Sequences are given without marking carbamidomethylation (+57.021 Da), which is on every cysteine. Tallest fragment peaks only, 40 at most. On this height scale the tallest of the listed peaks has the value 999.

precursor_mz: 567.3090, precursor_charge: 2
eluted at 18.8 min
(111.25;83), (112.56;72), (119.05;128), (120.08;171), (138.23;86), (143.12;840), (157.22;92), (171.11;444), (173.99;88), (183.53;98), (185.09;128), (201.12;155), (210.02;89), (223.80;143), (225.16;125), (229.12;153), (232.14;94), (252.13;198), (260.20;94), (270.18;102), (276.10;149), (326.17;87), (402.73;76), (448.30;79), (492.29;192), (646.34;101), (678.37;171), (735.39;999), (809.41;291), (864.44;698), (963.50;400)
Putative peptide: GIVEGWFLGR
ID confidence: confident, 99%
Monoisotopic mass: 1132.6029 Da; Matched intensity: 67%; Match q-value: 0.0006; Source protein: Membrane bound O-acyl transferase family protein (DDB_G0288599, Q54IP9); Neutral mass: 1132.603 Da; Stretches of unproven order: G1-I2, F7-L8, G9-R10
Matched peaks:
(111.25;83) <unassigned>, (112.56;72) <unassigned>, (119.05;128) <unassigned>, (120.08;171) <imm F>, (138.23;86) <unassigned>, (143.12;840) <a2>, (157.22;92) <unassigned>, (171.11;444) <b2>, (173.99;88) <unassigned>, (183.53;98) <unassigned>, (185.09;128) <unassigned>, (201.12;155) <internal-VE-CO>, (210.02;89) <unassigned>, (223.80;143) <unassigned>, (225.16;125) <unassigned>, (229.12;153) <internal-VE>, (232.14;94) <y2>, (252.13;198) <unassigned>, (260.20;94) <unassigned>, (270.18;102) <b3>, (276.10;149) <unassigned>, (326.17;87) <unassigned>, (402.73;76) <unassigned>, (448.30;79) <unassigned>, (492.29;192) <y4>, (646.34;101) <unassigned>, (678.37;171) <y5>, (735.39;999) <y6>, (809.41;291) <unassigned>, (864.44;698) <y7>, (963.50;400) <y8>

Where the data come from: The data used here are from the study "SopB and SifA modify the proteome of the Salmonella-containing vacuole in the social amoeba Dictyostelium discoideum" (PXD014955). The study covers Dictyostelium discoideum and Salmonella enterica subsp. enterica serovar Typhimurium str. 14028S. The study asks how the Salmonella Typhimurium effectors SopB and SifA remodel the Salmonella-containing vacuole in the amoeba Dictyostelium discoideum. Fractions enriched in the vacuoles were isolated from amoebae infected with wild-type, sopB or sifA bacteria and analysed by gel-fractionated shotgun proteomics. Experimental condition: fraction: gel slice 1. The peptides result from digestion with trypsin. MS/MS on Q Exactive, fragmentation by HCD.